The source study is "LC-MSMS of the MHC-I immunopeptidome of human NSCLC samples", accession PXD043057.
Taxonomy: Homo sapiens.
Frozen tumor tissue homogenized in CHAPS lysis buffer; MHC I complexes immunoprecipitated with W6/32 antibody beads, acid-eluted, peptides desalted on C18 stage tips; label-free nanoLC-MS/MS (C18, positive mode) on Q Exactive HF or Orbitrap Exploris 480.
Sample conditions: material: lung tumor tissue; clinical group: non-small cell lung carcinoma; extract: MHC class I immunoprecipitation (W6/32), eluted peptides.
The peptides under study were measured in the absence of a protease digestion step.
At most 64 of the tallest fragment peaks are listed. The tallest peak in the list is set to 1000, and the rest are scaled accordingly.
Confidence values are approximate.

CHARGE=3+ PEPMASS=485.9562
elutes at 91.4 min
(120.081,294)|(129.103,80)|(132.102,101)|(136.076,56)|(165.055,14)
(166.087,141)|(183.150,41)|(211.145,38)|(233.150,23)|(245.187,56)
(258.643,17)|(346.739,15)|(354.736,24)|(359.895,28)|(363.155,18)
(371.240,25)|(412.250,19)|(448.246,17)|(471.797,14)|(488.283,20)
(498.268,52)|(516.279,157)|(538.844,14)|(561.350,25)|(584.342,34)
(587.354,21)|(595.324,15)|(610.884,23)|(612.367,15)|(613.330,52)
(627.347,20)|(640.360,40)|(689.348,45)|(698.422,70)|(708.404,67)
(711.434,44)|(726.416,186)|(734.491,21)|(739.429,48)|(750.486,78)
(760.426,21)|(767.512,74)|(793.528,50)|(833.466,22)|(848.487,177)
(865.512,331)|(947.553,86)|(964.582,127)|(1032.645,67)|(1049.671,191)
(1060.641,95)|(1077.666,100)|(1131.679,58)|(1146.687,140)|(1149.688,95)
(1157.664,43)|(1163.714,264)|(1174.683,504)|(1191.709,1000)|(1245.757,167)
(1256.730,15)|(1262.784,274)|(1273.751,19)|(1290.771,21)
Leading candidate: APRRIRDVINVF (firm)
Molecular formula: C65H110N22O16; Monoisotopic mass: 1454.8470 Da; Precursor mass error: -0.2 ppm; Explained intensity: 63%; Bond coverage: 7 of 11; Order taken from the database: A1-R4, I5-R6
Peaks accounted for: 120.081 is Imm-F, 166.087 is y1, 488.283 is y8^2, 587.354 is b10-18^2, 689.348 is y6-17, 750.486 is b6, 848.487 is b7-17, 865.512 is b7, 947.553 is b8-17, 964.582 is b8, 1049.671 is a9, 1060.641 is b9-17, 1077.666 is b9, 1163.714 is a10, 1174.683 is b10-17, 1191.709 is b10, 1262.784 is a11, 1273.751 is b11-17, 1290.771 is b11